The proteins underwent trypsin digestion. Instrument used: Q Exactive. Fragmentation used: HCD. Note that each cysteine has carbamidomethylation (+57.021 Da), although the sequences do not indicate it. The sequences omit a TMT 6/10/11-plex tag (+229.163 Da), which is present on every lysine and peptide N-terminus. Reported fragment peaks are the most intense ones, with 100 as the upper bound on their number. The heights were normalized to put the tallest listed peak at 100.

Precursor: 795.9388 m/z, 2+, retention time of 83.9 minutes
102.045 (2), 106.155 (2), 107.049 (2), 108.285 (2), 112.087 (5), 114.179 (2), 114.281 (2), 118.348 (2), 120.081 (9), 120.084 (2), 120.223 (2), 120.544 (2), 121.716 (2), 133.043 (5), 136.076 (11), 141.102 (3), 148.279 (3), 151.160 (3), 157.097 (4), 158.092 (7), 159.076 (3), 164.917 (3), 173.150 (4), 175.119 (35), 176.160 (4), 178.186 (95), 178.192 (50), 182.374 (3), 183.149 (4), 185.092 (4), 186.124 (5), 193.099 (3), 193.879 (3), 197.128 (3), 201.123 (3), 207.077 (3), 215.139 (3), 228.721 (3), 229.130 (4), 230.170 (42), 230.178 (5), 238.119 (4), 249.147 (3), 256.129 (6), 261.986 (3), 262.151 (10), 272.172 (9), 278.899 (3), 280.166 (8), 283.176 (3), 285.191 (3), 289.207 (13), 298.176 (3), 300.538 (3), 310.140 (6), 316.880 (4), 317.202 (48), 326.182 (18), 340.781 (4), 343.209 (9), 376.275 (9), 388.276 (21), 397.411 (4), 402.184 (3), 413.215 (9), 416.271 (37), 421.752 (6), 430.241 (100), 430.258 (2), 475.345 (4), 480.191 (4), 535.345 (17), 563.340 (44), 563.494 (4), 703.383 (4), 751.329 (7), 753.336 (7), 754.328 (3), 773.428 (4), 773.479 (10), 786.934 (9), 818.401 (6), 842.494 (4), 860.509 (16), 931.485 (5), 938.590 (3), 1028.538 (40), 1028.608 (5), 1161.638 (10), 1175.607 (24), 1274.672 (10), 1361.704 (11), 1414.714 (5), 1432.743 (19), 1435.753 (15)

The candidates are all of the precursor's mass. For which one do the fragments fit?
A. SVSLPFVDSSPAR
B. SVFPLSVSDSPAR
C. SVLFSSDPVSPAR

B

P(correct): 99%
Peak identities: 430.241 is y4, 317.202 is b1, 563.340 is b3, 230.170 is intact tag, 1028.538 is y10, 416.271 is b2, 175.119 is y1, 1175.607 is y11, 388.276 is a2, 326.182 is y3-NH3, 535.345 is a3, 860.509 is b6, 289.207 is a1, 1274.672 is y12, 773.479 is b5, 1161.638 is b9, 413.215 is y4-NH3, 343.209 is y3, 786.934 is p-H2O²⁺, 120.081 is imm. F, 280.166 is int PLS-H2O, 158.092 is y1-NH3, 818.401 is y8, 256.129 is int SPA, 931.485 is y9, 112.087 is imm. R-NH3, 1028.608 is b8-H2O, 229.130 is y2-NH3, 185.092 is int SP, 157.097 is int SP-CO, 238.119 is int SPA-H2O, 842.494 is b6-H2O, 298.176 is int PLS, 201.123 is int LS